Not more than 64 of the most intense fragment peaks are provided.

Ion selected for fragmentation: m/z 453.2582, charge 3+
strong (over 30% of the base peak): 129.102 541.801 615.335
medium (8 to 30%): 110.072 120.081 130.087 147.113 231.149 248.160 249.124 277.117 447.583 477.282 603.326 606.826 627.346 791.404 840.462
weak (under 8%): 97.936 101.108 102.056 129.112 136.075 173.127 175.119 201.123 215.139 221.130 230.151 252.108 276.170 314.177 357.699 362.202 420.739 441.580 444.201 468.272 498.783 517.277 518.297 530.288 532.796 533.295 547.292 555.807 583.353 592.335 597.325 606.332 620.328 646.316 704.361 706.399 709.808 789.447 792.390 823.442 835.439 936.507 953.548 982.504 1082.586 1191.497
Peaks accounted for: 147.11: y1, 248.16: y2, 362.20: y3, 530.29: y5, 627.35: y6, 314.18: y6^2, 840.46: y8, 420.74: y8^2, 953.55: y9, 477.28: y9^2, 1082.59: y10, 541.80: y10^2, 615.34: y11^2, 276.17: b2, 518.30: b4, 498.78: b9^2, 555.81: b10^2, 606.33: b11^2, 129.10: y1-H2O, 130.09: y1-NH3, 230.15: y2-H2O, 823.44: y8-NH3, 468.27: y9-H2O^2, 532.80: y10-H2O^2, 533.30: y10-NH3^2, 606.83: y11-NH3^2, 357.70: b6-NH3^2, 547.29: b10-NH3^2, 597.33: b11-H2O^2, 101.11: a1, 447.58: prec-NH3^3, 249.12: internal FE-CO, 277.12: internal FE, 102.06: imm(E), 120.08: imm(F), 129.11: imm(R)
Match: KFELGRPPANTK
Match confidence: 0.99
Mods: none
Theoretical neutral mass: 1356.7514 Da
Matched intensity: 79%
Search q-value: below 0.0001
Protein: 40S ribosomal protein S8 (NEMVEDRAFT_v1g195152, A7T0C1)
Protein positions: 26-37
Order not shown by the fragments: G5-R6, P8-A9

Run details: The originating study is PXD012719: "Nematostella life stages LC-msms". Derived from Nematostella vectensis. Proteins were subjected to digestion with trypsin. Measured on Q Exactive (HCD).